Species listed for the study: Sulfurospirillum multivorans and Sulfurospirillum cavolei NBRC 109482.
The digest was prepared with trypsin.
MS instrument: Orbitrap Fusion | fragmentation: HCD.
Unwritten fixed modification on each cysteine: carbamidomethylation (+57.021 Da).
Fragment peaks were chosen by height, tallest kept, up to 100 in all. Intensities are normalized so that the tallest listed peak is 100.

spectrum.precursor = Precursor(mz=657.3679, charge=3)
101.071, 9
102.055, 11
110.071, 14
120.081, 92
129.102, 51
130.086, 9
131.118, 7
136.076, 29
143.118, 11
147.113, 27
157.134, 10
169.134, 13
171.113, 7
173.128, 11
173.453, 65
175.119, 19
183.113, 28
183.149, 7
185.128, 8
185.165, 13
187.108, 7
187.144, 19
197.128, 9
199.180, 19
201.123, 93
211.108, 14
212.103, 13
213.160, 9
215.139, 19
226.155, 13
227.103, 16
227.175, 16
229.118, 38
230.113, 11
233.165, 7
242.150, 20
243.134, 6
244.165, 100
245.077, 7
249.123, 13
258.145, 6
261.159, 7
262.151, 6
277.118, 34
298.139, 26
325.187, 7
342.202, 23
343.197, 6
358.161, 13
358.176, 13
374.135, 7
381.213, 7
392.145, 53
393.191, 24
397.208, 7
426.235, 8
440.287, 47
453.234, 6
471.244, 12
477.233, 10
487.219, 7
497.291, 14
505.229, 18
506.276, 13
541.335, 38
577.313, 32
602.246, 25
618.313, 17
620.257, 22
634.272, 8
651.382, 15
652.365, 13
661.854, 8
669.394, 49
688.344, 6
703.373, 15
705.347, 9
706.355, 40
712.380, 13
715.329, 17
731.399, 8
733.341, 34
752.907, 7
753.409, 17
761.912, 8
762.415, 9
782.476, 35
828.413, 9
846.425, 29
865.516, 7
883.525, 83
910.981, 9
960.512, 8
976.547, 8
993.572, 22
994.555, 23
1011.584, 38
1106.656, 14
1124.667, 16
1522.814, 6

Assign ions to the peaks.
147.113 is y1+ +K | 244.165 is y2+ +P | 440.287 is y4+ +PV | 541.335 is y5+ +T | 669.394 is y6+ +Q | 782.476 is y7+ +I | 883.525 is y8+ +T | 1011.584 is y9+ +Q | 1124.667 is y10+ +L | 229.118 is b2+ +EV | 505.229 is b4+ +FE | 620.257 is b5+ +D | 733.341 is b6+ +I | 846.425 is b7+ +L | 129.102 is y1-H2O+ | 130.086 is y1-NH3+ | 226.155 is y2-H2O+ | 651.382 is y6-H2O+ | 652.365 is y6-NH3+ | 865.516 is y8-H2O+ | 993.572 is y9-H2O+ | 994.555 is y9-NH3+ | 497.291 is y9-H2O++ | 1106.656 is y10-H2O+ | 211.108 is b2-H2O+ | 358.176 is b3-H2O+ | 487.219 is b4-H2O+ | 602.246 is b5-H2O+ | 715.329 is b6-H2O+ | 828.413 is b7-H2O+ | 102.055 is a1+ | 201.123 is a2+ | 477.233 is a4+ | 705.347 is a6+ | 169.134 is int PV-CO | 187.144 is int TI-CO | 197.128 is int PV | 199.180 is int IL-CO | 212.103 is int QT-H2O | 215.139 is int TI | 227.175 is int IL | 230.113 is int QT | 242.150 is int LQ | 245.077 is int ED | 249.123 is int FE-CO | 277.118 is int FE | 325.187 is int LQT-H2O | 342.202 is int DIL | 343.197 is int LQT | 358.161 is int EDI | 374.135 is int FED-H2O | 392.145 is int FED | 426.235 is int QTPV | 471.244 is int EDIL | 101.071 is immonium Q | 120.081 is immonium F

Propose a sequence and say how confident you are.
- EVFEDILLQTIQTPVPK - 0.99

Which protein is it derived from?
Adenosylmethionine-8-amino-7-oxononanoate aminotransferase (bioA, A0AA86AM93, Sulfurospirillum multivorans), residues 165 to 181.

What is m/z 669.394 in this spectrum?
Ion y6+ is the peak at m/z 669.394: the last 6 residues (QTPVPK), charge 1+.

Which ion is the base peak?
m/z 244.165 corresponds to y2+, i.e. the last 2 residues (PK), charge 1+.